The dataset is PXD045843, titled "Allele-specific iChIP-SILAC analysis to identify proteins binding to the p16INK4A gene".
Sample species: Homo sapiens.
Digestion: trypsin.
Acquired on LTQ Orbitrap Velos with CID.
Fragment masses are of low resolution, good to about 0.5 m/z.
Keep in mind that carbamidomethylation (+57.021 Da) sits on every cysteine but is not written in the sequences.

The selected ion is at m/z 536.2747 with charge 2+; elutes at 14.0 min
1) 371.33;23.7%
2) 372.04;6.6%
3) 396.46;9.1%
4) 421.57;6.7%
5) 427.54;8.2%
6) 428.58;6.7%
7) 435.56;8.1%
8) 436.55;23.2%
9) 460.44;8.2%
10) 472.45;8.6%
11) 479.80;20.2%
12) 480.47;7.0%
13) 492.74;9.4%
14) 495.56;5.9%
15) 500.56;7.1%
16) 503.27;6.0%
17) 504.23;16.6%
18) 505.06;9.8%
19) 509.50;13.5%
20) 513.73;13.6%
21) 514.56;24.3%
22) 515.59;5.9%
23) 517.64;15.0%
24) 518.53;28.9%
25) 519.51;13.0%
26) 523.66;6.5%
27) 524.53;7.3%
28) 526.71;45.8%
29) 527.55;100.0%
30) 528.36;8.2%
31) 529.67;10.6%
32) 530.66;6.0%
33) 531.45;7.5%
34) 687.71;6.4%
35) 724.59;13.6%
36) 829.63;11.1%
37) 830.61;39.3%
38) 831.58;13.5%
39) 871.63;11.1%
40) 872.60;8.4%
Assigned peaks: y3 (396.46), y4 (509.50), y6 (724.59), y7 (871.63), y7++ (436.55), parent-H2O++ (527.55)
Putative peptide: LSM[+15.9949]SQLNEK[+6.0201] [99%]
PTMs: oxidation on M3 and a heavy SILAC label on K9
Formula: C37[13C]6H76N12O17S
Theoretical neutral mass: 1070.5373 Da
Error: -2.3 ppm
Cleavages seen: 4 of 8
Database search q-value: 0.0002
Protein match: ATP-dependent RNA helicase A (DHX9, Q08211)
Residues: 622-630
Protein's organism: Homo sapiens
Measured neutral mass: 1070.535 Da
Residues the ladder does not order: L1-S2, S4-Q5, N7-K9